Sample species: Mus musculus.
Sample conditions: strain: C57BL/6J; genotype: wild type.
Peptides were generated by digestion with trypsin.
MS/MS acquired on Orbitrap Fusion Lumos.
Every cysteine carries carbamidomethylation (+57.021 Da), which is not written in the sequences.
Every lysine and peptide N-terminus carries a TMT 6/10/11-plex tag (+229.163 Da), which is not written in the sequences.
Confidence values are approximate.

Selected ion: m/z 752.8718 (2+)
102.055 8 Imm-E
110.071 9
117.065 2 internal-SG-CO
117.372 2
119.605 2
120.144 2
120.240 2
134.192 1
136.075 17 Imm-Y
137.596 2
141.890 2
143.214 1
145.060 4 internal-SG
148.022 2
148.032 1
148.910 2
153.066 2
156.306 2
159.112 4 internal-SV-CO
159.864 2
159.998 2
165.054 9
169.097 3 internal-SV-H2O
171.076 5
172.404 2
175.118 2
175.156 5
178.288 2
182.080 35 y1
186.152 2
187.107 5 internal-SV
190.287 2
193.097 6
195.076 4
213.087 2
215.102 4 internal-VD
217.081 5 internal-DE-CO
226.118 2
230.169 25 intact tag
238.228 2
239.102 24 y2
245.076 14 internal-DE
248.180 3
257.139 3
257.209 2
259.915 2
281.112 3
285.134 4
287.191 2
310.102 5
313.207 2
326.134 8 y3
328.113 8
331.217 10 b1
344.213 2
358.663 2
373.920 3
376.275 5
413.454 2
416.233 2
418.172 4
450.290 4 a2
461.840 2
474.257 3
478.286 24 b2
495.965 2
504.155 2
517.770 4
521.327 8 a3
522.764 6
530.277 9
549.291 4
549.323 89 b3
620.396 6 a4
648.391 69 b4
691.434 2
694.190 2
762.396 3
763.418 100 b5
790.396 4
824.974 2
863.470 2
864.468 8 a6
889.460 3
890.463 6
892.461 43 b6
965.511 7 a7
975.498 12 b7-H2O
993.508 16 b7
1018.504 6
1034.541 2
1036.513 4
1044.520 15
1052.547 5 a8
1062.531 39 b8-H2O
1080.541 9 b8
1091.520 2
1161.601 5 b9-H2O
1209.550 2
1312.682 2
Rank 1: TFAVDETSVSGY [near certain, 99%]
Modifications: only the fixed ones
Elemental formula: C64[13C]4H102N13[15N]O24
Theoretical neutral mass: 1503.7296 Da
Explained intensity: 73%
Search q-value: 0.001
Protein: Regulator of nonsense transcripts 1 (Upf1, Q9EPU0)
Position in protein: 435-446
Taxon: Mus musculus
Specificity: one end was not made by the enzyme
Residues the ladder does not order: none